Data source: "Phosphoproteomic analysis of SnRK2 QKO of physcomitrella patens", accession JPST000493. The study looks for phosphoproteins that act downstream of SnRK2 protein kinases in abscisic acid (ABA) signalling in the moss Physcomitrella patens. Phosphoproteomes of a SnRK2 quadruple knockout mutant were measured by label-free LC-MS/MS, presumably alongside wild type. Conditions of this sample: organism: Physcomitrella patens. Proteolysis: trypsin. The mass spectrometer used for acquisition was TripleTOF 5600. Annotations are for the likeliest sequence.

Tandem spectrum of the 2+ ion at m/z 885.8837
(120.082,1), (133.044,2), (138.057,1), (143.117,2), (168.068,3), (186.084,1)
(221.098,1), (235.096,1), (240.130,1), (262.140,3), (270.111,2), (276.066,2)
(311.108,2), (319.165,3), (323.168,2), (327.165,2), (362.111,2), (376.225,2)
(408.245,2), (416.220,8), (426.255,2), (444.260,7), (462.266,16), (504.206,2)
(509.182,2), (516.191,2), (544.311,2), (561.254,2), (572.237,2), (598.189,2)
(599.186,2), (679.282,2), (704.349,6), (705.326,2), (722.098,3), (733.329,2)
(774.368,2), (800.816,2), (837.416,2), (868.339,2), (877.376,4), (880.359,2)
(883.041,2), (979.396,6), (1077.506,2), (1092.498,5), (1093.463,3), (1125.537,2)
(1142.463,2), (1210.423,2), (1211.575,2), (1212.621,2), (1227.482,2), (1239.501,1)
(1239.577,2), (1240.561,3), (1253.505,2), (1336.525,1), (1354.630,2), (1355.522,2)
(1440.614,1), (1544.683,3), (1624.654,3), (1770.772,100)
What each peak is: 262.140 is y2 | 319.165 is y3 | 416.220 is y4 | 544.311 is y5 | 704.349 is y6 | 979.396 is y8 | 1092.498 is y9 | 1440.614 is y12 | 800.816 is y13++ | 679.282 is b6 | 1227.482 is b10 | 1624.654 is b14 | 774.368 is b7-H2O | 1210.423 is b10-NH3 | 143.117 is a2 | 877.376 is p-NH3++ | 1770.772 is p | 270.111 is internal PGD | 362.111 is internal C(cam)SN | 509.182 is internal C(cam)SNF | 120.082 is immonium F | 133.044 is immonium C(cam)
Proposed peptides:
1) GIC(cam)SNFLC(cam)DC(cam)KPGDK (prob. 0.99)
Modifications: carbamidomethylation on C3, carbamidomethylation on C8 and carbamidomethylation on C10
Mass error: -0.4 ppm
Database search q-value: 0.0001
Neutral mass: 1769.753 Da
Stretches of unproven order: G1-I2, S4-F6, C8-D9